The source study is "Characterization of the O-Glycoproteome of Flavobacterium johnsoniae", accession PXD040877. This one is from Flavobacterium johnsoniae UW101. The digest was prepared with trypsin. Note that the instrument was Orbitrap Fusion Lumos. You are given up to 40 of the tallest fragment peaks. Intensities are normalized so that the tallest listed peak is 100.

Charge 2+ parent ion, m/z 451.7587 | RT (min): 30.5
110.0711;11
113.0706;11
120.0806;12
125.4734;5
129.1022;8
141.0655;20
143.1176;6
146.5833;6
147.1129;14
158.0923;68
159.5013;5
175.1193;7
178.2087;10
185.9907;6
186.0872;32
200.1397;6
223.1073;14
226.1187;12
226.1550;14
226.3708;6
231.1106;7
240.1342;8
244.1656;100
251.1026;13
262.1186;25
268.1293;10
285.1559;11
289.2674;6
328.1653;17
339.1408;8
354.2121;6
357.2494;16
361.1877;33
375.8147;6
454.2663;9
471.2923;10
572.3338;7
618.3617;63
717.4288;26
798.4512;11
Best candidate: NAVFNLPK
Confidence: 0.99
Precursor error: +0.8 ppm; Bonds covered: 6 of 7; Order not shown by the fragments: N1-A2
Assigned peaks:
147.1129  y1
244.1656  y2
357.2494  y3
471.2923  y4
618.3617  y5
717.4288  y6
186.0872  b2
285.1559  b3
129.1022  y1-H2O
226.1550  y2-H2O
454.2663  y4-NH3
268.1293  b3-NH3
158.0923  a2
262.1186  int. FN
361.1877  int. VFN
120.0806  Imm-F